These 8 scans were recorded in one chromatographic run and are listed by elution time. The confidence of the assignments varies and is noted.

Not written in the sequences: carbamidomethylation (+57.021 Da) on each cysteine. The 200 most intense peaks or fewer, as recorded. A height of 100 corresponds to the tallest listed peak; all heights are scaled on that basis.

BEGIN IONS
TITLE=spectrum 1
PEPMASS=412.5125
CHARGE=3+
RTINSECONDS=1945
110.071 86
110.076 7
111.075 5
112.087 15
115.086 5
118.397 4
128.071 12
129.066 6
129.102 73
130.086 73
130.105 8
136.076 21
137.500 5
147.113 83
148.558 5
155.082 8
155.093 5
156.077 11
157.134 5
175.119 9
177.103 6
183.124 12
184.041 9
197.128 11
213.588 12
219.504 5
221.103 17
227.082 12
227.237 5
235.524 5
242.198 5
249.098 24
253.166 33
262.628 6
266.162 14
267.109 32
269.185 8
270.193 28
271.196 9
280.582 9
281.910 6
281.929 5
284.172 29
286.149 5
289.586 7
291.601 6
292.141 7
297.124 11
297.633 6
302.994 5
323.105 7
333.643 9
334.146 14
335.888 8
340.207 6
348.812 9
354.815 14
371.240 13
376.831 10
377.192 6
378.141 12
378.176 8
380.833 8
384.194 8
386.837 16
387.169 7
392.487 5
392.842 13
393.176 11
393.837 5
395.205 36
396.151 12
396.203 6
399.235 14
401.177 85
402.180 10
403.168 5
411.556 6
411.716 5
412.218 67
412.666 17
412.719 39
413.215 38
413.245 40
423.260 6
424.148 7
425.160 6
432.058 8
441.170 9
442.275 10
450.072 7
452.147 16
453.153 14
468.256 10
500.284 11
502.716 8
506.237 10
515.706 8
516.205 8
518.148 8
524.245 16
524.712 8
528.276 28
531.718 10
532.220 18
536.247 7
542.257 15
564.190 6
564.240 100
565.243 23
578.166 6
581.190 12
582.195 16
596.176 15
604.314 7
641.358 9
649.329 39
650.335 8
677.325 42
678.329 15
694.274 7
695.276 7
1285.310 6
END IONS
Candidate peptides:
1) LREEIEEHK plus an iron(III) ion in place of three protons (+52.911 Da), site not determined (prob. 90%)
Species: Dehalobacter restrictus; Observed mass: 1234.516 Da
Annotation:
- 147.113: y1
- 284.172: y2
- 542.257: y4
- 270.193: b2
- 452.147: b3
- 581.190: b4
- 694.274: b5
- 129.102: y1-H2O
- 130.086: y1-NH3
- 266.162: y2-H2O
- 395.205: y3-H2O
- 524.245: y4-H2O
- 262.628: y4-H2O^2
- 253.166: b2-NH3
- 242.198: a2
- 424.148: a3
- 378.141: EEH-H2O internal
- 396.151: EEH internal
- 110.071: imm H
- 112.087: imm R-NH3
- 111.075: imm H iso1
- 130.105: y1-H2O iso1
- 271.196: b2 iso1

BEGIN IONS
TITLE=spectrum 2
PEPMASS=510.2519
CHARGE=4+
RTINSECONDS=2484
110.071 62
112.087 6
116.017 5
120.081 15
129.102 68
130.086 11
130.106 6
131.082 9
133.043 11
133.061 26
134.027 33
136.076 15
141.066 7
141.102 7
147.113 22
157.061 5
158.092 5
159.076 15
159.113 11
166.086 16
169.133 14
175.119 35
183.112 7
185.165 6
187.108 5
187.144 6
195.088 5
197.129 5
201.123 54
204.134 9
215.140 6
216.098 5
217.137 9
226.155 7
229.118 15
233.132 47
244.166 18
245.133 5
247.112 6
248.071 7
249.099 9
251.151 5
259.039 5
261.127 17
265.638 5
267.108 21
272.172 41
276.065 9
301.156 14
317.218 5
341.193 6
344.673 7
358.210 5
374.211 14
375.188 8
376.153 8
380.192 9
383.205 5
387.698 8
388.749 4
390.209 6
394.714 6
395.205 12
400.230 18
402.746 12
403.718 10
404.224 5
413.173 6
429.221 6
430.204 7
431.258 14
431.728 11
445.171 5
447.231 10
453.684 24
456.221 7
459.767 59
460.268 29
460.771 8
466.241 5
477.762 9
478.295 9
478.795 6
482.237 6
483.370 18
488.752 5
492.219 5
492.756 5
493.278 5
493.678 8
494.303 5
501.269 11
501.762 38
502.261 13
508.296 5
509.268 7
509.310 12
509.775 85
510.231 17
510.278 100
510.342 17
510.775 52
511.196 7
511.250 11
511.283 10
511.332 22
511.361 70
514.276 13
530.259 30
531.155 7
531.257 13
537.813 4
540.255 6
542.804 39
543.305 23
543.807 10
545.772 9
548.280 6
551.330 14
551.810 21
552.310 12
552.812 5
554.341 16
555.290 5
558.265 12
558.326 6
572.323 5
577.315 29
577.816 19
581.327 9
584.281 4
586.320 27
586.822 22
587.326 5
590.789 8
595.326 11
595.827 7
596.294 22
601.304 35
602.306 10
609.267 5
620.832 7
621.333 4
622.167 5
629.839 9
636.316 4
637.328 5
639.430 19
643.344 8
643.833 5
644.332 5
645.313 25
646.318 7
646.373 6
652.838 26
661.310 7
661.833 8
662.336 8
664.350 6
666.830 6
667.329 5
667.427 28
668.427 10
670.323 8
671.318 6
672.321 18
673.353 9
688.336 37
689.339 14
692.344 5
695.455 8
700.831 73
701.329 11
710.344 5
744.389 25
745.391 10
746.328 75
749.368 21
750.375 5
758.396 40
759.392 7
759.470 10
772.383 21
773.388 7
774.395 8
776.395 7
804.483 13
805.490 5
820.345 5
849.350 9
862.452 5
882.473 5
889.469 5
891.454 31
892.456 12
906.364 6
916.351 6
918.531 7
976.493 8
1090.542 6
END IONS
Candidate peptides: no confident match
Observed mass: 2036.978 Da

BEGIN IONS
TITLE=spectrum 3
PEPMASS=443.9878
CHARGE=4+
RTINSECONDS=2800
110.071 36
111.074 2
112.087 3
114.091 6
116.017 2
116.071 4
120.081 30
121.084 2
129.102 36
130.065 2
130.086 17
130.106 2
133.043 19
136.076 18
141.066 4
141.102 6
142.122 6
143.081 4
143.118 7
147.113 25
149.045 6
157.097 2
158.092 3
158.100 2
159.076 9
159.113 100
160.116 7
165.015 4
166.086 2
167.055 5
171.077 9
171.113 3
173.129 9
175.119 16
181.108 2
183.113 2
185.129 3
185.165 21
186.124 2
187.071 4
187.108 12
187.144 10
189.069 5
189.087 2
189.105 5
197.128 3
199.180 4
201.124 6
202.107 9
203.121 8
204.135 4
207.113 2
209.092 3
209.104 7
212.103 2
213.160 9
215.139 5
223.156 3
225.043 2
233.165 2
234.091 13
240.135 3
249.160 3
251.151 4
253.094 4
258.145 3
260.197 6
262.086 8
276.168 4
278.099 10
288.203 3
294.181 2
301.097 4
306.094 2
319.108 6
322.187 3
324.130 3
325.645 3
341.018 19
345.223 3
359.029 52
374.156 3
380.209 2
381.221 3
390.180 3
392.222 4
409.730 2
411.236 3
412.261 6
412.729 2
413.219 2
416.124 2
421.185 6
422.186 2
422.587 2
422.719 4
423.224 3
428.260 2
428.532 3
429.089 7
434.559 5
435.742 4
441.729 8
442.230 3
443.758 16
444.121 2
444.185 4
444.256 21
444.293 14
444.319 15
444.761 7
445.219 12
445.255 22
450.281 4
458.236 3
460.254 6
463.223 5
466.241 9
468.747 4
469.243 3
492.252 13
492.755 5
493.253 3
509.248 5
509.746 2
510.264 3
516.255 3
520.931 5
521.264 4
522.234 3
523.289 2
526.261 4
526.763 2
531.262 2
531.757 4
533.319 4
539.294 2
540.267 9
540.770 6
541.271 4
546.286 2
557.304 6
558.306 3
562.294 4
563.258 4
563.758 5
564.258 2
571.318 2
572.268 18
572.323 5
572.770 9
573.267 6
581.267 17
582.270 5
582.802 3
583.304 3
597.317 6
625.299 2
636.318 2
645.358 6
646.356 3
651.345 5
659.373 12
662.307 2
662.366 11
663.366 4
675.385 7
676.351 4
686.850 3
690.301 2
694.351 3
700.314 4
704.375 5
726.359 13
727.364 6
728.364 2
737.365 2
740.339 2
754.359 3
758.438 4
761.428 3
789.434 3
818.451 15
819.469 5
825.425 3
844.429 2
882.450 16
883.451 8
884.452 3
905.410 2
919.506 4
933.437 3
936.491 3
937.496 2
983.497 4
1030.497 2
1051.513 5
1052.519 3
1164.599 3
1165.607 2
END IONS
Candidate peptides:
1) VLSTAHLN(+0.98)GGYRENLK (prob. 95%)
Modified residues: deamidation on N8; Molecular formula: C77H125N23O25; Error: +0.2 ppm; Intensity explained: 17%; Bond coverage: 8 of 15; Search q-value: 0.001; Species: Dehalobacter restrictus; Observed mass: 1771.922 Da
Annotation:
- 147.113: y1
- 260.197: y2
- 936.491: y8
- 468.747: y8^2
- 1051.513: y9
- 526.261: y9^2
- 1164.599: y10
- 582.802: y10^2
- 434.559: y11^3
- 686.850: y12^2
- 458.236: y12^3
- 520.931: y14^3
- 213.160: b2
- 129.102: y1-H2O
- 130.086: y1-NH3
- 185.165: a2
- 110.071: imm H
- 112.087: imm R-NH3
- 136.076: imm Y
- 111.074: imm H iso1
- 130.106: y1-H2O iso1
- 521.264: y14^3 iso1
- 526.763: y9^2 iso1
- 583.304: y10^2 iso1
- 937.496: y8 iso1
- 1052.519: y9 iso1
- 1165.607: y10 iso1

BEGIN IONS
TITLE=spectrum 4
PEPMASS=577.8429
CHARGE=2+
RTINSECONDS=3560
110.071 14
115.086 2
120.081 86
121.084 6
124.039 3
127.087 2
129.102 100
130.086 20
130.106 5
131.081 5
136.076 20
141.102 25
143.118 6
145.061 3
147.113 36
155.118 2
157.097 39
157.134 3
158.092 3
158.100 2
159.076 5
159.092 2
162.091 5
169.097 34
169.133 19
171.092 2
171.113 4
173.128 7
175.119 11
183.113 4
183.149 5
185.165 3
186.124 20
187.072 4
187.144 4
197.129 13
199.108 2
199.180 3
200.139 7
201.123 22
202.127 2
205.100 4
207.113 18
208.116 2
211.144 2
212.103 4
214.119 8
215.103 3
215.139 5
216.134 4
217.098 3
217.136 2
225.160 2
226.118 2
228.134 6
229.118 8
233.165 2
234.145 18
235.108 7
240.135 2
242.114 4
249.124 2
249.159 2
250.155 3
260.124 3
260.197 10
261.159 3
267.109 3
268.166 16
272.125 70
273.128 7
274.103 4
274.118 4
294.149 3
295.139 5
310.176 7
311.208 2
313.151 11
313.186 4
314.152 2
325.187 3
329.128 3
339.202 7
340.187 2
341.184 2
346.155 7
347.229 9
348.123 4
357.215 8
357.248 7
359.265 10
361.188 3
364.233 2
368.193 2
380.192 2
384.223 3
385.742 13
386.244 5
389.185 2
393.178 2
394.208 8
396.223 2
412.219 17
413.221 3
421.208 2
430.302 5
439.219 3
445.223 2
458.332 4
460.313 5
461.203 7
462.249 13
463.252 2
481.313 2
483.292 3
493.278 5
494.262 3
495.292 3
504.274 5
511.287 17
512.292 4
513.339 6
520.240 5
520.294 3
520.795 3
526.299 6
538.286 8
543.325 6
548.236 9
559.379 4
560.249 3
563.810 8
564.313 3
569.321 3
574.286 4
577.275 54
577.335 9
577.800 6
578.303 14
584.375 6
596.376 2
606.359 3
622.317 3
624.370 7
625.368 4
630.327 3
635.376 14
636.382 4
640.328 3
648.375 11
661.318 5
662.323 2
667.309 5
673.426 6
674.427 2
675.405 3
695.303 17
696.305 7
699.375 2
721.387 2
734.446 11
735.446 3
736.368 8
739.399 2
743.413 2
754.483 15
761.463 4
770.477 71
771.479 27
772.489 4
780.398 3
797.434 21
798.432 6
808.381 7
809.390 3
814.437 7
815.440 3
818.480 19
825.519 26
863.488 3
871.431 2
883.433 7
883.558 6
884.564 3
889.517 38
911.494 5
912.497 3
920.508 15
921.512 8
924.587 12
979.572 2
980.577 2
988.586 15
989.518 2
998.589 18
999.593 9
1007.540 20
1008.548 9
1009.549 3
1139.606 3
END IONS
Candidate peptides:
1) GVDLPNTVVLK (prob. 99%)
Modified residues: none; Molecular formula: C52H91N13O16; Error: +0.5 ppm; Intensity explained: 31%; Bond coverage: 9 of 10; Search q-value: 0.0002; Species: Dehalobacter restrictus; Observed mass: 1153.671 Da; Peptide ends: one end was not made by the enzyme
Annotation:
- 147.113: y1
- 260.197: y2
- 359.265: y3
- 458.332: y4
- 559.379: y5
- 673.426: y6
- 770.477: y7
- 385.742: y7^2
- 883.558: y8
- 998.589: y9
- 157.097: b2
- 272.125: b3
- 130.086: y1-NH3
- 129.102: a2
- 295.139: PNT-H2O internal
- 313.151: PNT internal
- 325.187: LPN internal
- 412.219: PNTV internal
- 511.287: PNTVV internal
- 624.370: PNTVVL internal
- 130.106: a2 iso1
- 158.100: b2 iso1
- 273.128: b3 iso1
- 314.152: PNT internal iso1
- 386.244: y7^2 iso1
- 413.221: PNTV internal iso1
- 512.292: PNTVV internal iso1
- 674.427: y6 iso1
- 771.479: y7 iso1
- 772.489: y7 iso2
- 884.564: y8 iso1
- 999.593: y9 iso1

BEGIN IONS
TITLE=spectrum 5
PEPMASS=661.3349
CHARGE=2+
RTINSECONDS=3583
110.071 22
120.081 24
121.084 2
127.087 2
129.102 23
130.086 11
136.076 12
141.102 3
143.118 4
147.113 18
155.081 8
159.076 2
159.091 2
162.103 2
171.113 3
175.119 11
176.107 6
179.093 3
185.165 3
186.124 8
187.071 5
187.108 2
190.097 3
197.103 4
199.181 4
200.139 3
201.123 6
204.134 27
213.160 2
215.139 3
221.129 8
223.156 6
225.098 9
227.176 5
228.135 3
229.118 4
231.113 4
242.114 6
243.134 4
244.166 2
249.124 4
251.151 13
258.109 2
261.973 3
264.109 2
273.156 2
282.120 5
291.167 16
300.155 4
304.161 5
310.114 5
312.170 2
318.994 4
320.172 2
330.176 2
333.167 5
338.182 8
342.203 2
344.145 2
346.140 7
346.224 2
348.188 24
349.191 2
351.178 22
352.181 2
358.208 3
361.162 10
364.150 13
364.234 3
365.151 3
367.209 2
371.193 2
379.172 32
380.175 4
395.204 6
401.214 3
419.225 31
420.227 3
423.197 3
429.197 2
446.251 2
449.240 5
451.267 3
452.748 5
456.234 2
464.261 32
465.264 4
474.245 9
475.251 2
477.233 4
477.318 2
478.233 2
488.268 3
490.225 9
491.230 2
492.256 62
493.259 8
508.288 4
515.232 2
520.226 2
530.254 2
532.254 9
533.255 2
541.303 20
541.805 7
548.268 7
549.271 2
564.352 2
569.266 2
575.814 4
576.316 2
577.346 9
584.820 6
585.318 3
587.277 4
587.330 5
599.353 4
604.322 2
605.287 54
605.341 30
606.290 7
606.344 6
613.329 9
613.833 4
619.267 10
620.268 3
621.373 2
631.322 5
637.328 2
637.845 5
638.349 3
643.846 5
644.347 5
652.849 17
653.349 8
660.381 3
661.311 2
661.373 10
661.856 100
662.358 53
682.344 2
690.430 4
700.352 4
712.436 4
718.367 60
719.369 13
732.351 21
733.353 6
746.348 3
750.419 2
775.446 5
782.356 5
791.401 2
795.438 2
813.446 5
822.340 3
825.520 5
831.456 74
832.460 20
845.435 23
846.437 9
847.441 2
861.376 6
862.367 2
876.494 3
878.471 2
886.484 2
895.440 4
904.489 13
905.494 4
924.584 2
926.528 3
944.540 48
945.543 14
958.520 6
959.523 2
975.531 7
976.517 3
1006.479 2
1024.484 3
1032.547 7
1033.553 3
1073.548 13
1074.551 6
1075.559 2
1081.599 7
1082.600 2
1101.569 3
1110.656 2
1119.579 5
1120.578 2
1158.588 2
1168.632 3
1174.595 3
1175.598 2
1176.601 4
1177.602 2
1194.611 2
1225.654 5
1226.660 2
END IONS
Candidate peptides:
1) FTDILIEGEER (prob. 90%)
Modified residues: none; Molecular formula: C58H92N14O21; Error: -0.7 ppm; Intensity explained: 13%; Bond coverage: 9 of 10; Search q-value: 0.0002; Species: Dehalobacter restrictus; Observed mass: 1320.655 Da; Peptide ends: one end was not made by the enzyme
Annotation:
- 175.119: y1
- 304.161: y2
- 490.225: y4
- 619.267: y5
- 732.351: y6
- 845.435: y7
- 958.520: y8
- 1073.548: y9
- 1174.595: y10
- 249.124: b2
- 364.150: b3
- 477.233: b4
- 231.113: b2-H2O
- 346.140: b3-H2O
- 221.129: a2
- 449.240: a4
- 120.081: imm F
- 121.084: imm F iso1
- 365.151: b3 iso1
- 478.233: b4 iso1
- 491.230: y4 iso1
- 620.268: y5 iso1
- 733.353: y6 iso1
- 846.437: y7 iso1
- 847.441: y7 iso2
- 959.523: y8 iso1
- 1074.551: y9 iso1
- 1075.559: y9 iso2
- 1175.598: y10 iso1

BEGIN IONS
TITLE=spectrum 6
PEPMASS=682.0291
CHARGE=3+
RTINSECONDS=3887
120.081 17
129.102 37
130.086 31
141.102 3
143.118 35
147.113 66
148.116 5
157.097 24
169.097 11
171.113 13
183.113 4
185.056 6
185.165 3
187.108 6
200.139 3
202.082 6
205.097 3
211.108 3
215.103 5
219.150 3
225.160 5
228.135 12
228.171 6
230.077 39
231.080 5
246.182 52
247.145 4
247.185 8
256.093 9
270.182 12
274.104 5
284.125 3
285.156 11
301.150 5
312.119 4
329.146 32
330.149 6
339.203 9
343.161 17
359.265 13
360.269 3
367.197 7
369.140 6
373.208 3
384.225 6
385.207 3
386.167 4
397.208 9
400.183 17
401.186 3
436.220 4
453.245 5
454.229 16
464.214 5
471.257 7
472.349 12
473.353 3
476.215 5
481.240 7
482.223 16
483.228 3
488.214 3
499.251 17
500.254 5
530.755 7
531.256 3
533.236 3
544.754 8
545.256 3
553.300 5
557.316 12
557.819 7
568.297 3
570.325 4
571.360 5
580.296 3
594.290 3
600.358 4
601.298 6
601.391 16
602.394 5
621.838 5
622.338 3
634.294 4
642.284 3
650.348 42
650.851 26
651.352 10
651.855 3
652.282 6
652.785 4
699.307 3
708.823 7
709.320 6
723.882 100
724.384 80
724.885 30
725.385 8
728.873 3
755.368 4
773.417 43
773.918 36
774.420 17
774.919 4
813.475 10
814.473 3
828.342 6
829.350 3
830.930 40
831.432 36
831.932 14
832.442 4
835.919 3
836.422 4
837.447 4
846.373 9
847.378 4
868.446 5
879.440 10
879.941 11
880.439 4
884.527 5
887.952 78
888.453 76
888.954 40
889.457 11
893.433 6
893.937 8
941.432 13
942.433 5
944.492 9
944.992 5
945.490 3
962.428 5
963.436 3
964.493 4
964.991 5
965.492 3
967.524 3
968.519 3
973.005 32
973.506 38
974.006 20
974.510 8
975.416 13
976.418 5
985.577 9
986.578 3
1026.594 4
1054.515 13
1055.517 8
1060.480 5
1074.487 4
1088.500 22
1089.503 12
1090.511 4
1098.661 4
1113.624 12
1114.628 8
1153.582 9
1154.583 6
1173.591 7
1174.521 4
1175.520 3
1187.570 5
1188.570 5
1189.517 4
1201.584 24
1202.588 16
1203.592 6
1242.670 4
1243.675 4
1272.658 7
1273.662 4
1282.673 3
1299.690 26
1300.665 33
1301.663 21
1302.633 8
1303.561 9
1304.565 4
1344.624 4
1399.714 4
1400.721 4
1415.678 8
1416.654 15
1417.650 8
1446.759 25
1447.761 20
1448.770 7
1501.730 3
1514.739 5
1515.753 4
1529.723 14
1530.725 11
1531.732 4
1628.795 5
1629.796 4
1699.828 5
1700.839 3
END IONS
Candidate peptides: not identified
Observed mass: 2043.065 Da

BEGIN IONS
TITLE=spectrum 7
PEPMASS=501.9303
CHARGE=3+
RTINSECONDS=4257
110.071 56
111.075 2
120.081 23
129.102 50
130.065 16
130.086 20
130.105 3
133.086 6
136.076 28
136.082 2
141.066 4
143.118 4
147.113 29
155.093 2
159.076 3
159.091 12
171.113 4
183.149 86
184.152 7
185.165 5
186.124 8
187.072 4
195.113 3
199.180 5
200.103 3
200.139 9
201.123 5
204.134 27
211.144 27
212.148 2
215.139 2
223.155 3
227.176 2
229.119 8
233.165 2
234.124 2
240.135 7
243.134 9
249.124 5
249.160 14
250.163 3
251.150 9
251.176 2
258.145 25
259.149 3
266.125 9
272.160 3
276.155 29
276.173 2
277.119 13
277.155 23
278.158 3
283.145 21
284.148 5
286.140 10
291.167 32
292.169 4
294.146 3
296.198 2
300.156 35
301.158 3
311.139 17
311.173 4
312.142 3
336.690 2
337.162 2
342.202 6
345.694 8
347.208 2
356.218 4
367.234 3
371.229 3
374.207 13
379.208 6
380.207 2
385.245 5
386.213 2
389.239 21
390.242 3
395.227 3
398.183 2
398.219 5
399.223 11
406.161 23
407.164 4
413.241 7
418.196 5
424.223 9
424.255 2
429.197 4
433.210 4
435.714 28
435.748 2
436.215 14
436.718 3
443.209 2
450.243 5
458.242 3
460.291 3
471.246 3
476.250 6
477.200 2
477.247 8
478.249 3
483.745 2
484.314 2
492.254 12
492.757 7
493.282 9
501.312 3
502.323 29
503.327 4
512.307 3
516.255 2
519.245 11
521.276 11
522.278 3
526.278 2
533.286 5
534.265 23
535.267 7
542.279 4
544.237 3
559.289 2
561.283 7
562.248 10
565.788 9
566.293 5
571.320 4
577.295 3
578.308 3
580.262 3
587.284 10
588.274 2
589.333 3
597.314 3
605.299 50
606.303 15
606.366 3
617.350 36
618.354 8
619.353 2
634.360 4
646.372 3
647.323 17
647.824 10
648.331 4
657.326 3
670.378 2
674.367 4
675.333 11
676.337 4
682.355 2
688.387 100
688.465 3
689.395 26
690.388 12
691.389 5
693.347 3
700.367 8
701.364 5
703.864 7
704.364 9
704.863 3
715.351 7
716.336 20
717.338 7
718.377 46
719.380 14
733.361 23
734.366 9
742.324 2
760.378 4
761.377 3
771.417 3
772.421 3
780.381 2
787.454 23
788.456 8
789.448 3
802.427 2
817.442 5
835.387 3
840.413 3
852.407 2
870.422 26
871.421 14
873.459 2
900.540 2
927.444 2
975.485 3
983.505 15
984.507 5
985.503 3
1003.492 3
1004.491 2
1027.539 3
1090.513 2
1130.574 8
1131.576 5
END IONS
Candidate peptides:
1) PLYFLHQAGWSGK (prob. 99%)
Modified residues: none; Molecular formula: C73H102N18O17; Error: +1.4 ppm; Intensity explained: 54%; Bond coverage: 12 of 12; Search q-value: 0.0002; Observed mass: 1502.769 Da; Peptide ends: one end was not made by the enzyme
Annotation:
- 147.113: y1
- 204.134: y2
- 291.167: y3
- 477.247: y4
- 534.265: y5
- 605.299: y6
- 733.361: y7
- 870.422: y8
- 435.714: y8^2
- 983.505: y9
- 492.254: y9^2
- 1130.574: y10
- 565.788: y10^2
- 647.323: y11^2
- 703.864: y12^2
- 211.144: b2
- 374.207: b3
- 521.276: b4
- 634.360: b5
- 771.417: b6
- 386.213: b6^2
- 450.243: b7^2
- 1027.539: b9
- 129.102: y1-H2O
- 130.086: y1-NH3
- 186.124: y2-H2O
- 516.255: y5-H2O
- 588.274: y6-NH3
- 715.351: y7-H2O
- 716.336: y7-NH3
- 852.407: y8-H2O
- 483.745: y9-NH3^2
- 183.149: a2
- 493.282: a4
- 606.366: a5
- 200.103: QA internal
- 223.155: LH-CO internal
- 249.160: LY-CO internal
- 251.150: LH internal
- 266.125: HQ internal
- 277.155: LY internal
- 283.145: YF-CO internal
- 311.139: YF internal
- 337.162: HQA internal
- 379.208: LHQ internal
- 398.219: FLH internal
- 424.223: LYF internal
- 526.278: FLHQ internal
- 561.283: YFLH internal
- 110.071: imm H
- 120.081: imm F
- 136.076: imm Y
- 159.091: imm W
- 111.075: imm H iso1
- 130.105: y1-H2O iso1
- 184.152: a2 iso1
- 212.148: b2 iso1
- 250.163: LY-CO internal iso1
- 278.158: LY internal iso1
- 284.148: YF-CO internal iso1
- 292.169: y3 iso1
- 312.142: YF internal iso1
- 436.215: y8^2 iso1
- 436.718: y8^2 iso2
- 478.249: y4 iso1
- 492.757: y9^2 iso1
- 522.278: b4 iso1
- 535.267: y5 iso1
- 566.293: y10^2 iso1
- 606.303: y6 iso1
- 647.824: y11^2 iso1
- 648.331: y11^2 iso2
- 704.364: y12^2 iso1
- 704.863: y12^2 iso2
- 717.338: y7-NH3 iso1
- 734.366: y7 iso1
- 772.421: b6 iso1
- 871.421: y8 iso1
- 984.507: y9 iso1
- 985.503: y9 iso2
- 1131.576: y10 iso1

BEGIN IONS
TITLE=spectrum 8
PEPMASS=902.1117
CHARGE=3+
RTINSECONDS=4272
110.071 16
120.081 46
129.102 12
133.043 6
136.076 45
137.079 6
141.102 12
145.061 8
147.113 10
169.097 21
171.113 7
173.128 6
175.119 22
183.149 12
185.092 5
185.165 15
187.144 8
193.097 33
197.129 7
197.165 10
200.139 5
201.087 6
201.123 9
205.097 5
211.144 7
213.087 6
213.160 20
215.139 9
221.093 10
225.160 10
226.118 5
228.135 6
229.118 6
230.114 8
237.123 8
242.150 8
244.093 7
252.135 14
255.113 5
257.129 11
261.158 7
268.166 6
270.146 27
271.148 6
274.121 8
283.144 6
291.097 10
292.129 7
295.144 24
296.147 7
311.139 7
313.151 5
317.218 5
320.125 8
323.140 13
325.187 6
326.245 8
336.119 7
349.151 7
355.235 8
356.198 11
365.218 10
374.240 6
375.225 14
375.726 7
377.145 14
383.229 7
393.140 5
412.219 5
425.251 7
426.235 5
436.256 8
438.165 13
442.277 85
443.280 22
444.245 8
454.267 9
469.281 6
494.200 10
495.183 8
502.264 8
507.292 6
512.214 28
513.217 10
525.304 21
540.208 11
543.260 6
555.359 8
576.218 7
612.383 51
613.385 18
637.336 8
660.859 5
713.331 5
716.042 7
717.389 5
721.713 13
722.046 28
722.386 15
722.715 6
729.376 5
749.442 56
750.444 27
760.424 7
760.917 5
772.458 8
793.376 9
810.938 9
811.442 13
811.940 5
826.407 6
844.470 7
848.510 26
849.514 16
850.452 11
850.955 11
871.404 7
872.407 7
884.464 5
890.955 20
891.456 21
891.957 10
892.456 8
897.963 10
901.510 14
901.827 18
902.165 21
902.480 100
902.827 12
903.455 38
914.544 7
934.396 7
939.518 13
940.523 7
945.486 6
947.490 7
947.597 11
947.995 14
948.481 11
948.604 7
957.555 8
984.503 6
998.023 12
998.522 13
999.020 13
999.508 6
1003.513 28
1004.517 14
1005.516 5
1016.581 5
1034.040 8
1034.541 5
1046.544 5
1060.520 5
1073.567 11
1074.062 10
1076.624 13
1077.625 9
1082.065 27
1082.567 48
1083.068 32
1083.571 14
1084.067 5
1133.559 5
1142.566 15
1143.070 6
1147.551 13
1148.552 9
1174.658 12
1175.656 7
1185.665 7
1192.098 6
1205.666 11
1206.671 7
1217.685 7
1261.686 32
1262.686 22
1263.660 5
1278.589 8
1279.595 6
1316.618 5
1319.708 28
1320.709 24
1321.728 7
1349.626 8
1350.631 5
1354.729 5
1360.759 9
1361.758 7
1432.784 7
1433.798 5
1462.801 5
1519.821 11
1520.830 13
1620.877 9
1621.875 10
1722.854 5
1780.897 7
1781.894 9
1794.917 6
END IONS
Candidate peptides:
1) GYN(+0.98)GFPATLCTSINEEVVHGIPGLR picked at isotope +2 (prob. 90%)
Modified residues: deamidation on N3; Molecular formula: C119H184N32O38S; Intensity explained: 50%; Bond coverage: 19 of 24; Species: Dehalobacter restrictus; Observed mass: 2703.313 Da (M+2 peak)
Annotation:
- 175.119: y1
- 442.277: y4
- 555.359: y5
- 612.383: y6
- 749.442: y7
- 375.225: y7^2
- 848.510: y8
- 1076.624: y10
- 1205.666: y11
- 1319.708: y12
- 1432.784: y13
- 1519.821: y14
- 1620.877: y15
- 810.938: y15^2
- 1780.897: y16
- 890.955: y16^2
- 947.490: y17^2
- 998.023: y18^2
- 1082.065: y20^2
- 221.093: b2
- 336.119: b3
- 393.140: b4
- 540.208: b5
- 425.251: y4-NH3
- 193.097: a2
- 512.214: a5
- 141.102: PA-CO internal
- 169.097: PA internal
- 171.113: GI internal
- 173.128: SI-CO internal
- 183.149: IP-CO internal
- 187.144: TL-CO internal
- 197.129: TL-H2O internal
- 200.139: IN-CO internal
- 201.123: SI internal
- 205.097: GF internal
- 211.144: IP internal
- 215.139: TL internal
- 228.135: IN internal
- 229.118: EV internal
- 244.093: NE internal
- 252.135: PAT-H2O internal
- 268.166: GIP internal
- 270.146: PAT internal
- 274.121: LC internal
- 320.125: N(+0.98)GF internal
- 325.187: GIPG internal
- 383.229: PATL internal
- 543.260: PATLC internal
- 110.071: imm H
- 120.081: imm F
- 133.043: imm C(cam)
- 136.076: imm Y
- 137.079: imm Y iso1
- 271.148: PAT internal iso1
- 375.726: y7^2 iso1
- 443.280: y4 iso1
- 513.217: a5 iso1
- 613.385: y6 iso1
- 750.444: y7 iso1
- 811.442: y15^2 iso1
- 811.940: y15^2 iso2
- 849.514: y8 iso1
- 891.456: y16^2 iso1
- 891.957: y16^2 iso2
- 892.456: y16^2 iso3
- 947.995: y17^2 iso1
- 998.522: y18^2 iso1
- 999.020: y18^2 iso2
- 1077.625: y10 iso1
- 1082.567: y20^2 iso1
- 1083.068: y20^2 iso2
- 1083.571: y20^2 iso3
- 1206.671: y11 iso1
- 1320.709: y12 iso1
- 1433.798: y13 iso1
- 1520.830: y14 iso1
- 1621.875: y15 iso1
- 1781.894: y16 iso1

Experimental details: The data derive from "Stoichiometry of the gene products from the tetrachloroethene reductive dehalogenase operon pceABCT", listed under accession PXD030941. Sample source (organism): Dehalobacter restrictus. Cell-free extracts and soluble and membrane fractions from cultures grown on H2 with tetrachloroethene were analysed by discovery shotgun proteomics. These runs guided peptide selection for a targeted, heavy-peptide quantification. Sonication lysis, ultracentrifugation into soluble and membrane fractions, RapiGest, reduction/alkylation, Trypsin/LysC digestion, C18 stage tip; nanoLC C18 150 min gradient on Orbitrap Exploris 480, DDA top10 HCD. The digestion used trypsin. The instrument was Orbitrap Exploris 480, and the fragmentation method was HCD.